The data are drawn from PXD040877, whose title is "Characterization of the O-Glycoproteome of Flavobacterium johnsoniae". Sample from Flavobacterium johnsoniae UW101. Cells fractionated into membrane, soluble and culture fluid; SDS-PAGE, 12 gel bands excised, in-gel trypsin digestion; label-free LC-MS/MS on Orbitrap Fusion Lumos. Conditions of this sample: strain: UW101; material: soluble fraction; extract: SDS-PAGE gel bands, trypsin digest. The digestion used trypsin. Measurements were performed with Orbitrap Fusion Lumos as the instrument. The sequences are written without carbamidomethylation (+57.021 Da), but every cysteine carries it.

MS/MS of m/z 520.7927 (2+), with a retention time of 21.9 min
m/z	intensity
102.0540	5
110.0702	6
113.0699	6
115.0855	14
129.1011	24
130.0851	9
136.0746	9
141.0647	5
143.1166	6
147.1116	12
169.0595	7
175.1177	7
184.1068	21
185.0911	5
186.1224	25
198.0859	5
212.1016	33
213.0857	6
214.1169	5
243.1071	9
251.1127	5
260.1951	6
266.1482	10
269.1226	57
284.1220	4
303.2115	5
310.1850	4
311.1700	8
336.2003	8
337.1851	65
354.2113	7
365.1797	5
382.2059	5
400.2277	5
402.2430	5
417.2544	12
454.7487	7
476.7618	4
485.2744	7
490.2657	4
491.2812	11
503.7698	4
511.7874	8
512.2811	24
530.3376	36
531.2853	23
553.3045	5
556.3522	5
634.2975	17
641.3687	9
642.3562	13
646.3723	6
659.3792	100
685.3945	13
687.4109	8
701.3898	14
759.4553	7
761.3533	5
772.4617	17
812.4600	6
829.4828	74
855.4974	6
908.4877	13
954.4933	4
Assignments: y1 +K 147.1116; y2 +R 303.2115; y3 +N 417.2544; y4 +L 530.3376; y5 +E 659.3792; y6 +I 772.4617; y7 +G 829.4828; b2 +[+26.0157]-AN 212.1016; b3 +G 269.1226; b4 +I 382.2059; y1-H2O 129.1011; y1-NH3 130.0851; y3-NH3 400.2277; y5-H2O 641.3687; y5-NH3 642.3562; y7-NH3 812.4600; b3-H2O 251.1127; b4-NH3 365.1797; a2 184.1068; a4 354.2113; p-H2O(2+) 511.7874; p-NH3(2+) 512.2811; immonium E 102.0540
Best hit: [+26.0157]-ANGIELNRK - fair, 80%
Measured neutral mass: 1039.571 Da